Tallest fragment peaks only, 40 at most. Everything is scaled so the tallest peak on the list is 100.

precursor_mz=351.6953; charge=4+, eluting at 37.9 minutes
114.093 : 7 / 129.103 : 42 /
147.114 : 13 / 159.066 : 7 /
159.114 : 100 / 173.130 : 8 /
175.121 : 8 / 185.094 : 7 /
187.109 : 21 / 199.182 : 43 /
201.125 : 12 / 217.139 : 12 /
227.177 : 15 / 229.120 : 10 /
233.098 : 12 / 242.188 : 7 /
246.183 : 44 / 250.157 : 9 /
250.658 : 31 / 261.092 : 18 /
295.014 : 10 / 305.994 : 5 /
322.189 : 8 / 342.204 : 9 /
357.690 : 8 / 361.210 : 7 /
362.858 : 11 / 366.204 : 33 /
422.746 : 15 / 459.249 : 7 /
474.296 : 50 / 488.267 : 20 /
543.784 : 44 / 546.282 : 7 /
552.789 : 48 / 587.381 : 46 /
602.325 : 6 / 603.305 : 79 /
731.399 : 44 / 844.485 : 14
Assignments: int. SV-CO (159.114) | y5 (603.305) | y9++ (552.789) | y9-H2O++ (543.784) | y6 (731.399) | y6++ (366.204) | int. SV (187.109) | y8++ (488.267) | int. EM (261.092) | y7++ (422.746) | y7 (844.485) | int. EM-CO (233.098) | b2 (201.125) | int. VE (229.120) | a2 (173.130) | y2 (322.189) | y1 (175.121) | y6-NH3++ (357.690) | int. IK (242.188) | y3 (459.249) | y4 (546.282) | y10++ (602.325)
Possible identities:
1) LSVEMIKGSHFR, probability 99%
Modifications: none; Elemental formula: C62H102N18O17S; Precursor error: +9.2 ppm; From protein: Synaptotagmin-16 (SYT16, Q17RD7); Residues: 522-533; Taxon: Homo sapiens

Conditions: The specimen is from Homo sapiens. The digesting enzyme was trypsin. Fragmented by HCD.